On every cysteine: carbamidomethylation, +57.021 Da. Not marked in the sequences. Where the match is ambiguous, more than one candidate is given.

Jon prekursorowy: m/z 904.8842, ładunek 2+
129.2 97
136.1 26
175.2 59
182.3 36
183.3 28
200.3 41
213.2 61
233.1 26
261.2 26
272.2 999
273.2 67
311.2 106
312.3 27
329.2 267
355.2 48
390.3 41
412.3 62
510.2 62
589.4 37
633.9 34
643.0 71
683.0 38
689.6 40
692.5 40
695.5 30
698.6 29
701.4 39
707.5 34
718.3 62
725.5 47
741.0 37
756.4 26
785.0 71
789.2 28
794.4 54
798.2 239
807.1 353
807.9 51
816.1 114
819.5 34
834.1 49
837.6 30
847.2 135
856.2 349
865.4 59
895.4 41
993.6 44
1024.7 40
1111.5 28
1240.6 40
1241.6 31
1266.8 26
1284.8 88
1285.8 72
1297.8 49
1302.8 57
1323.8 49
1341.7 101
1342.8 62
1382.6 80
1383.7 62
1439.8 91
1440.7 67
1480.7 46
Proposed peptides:
1. KAEPYETS[Phospho]QGKGT[Phospho]PR	85%
2. KAEPYET[Phospho]SQGKGT[Phospho]PR	10%
These differ only in where the modification sits.
Formula: C70H115N21O31P2 | Precursor error: -0.3 ppm | Share of listed intensity explained: 50% | Bonds covered: 9 of 14 | Taxon: Homo sapiens | Observed mass: 1807.754 Da | Residues whose order the peaks leave open: K1-A2, P4-Y5, S8-Q9, G10-K11, G12-T13
Labelled peaks (first sequence):
* 136.1 = imm Y
* 175.2 = y1
* 182.3 = b2-H2O
* 200.3 = b2
* 272.2 = y2
* 311.2 = b3-H2O
* 329.2 = b3
* 355.2 = y3-H3PO4
* 510.2 = y4
* 589.4 = b5
* 695.5 = y6
* 701.4 = b6-NH3
* 718.3 = b6
* 725.5 = y7-H3PO4
* 741.0 = y12++
* 756.4 = y13-H3PO4++
* 819.5 = b7
* 856.2 = precursor-H3PO4++
* 993.6 = y9-H3PO4
* 1382.6 = y12-H3PO4
* 1439.8 = b13-H3PO4
* 1440.7 = b13-H3PO4 iso1
* 1480.7 = y12

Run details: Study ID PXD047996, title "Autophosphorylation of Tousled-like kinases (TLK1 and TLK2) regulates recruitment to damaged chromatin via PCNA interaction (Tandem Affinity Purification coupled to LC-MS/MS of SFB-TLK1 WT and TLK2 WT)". The sample was prepared from Homo sapiens. The sample: strain: HEK293T; material: cell lysate, soluble fraction; genotype: overexpression of SFB-tagged TLK2 wild type; treatment: bait SFB-TLK2; time: 24 hours after transfection; medium: DMEM with 10% fetal bovine serum; extract: tandem affinity purification (streptavidin, S-protein). Mass spectrometer: Orbitrap Fusion. Fragment masses are of low resolution, good to about 0.5 m/z.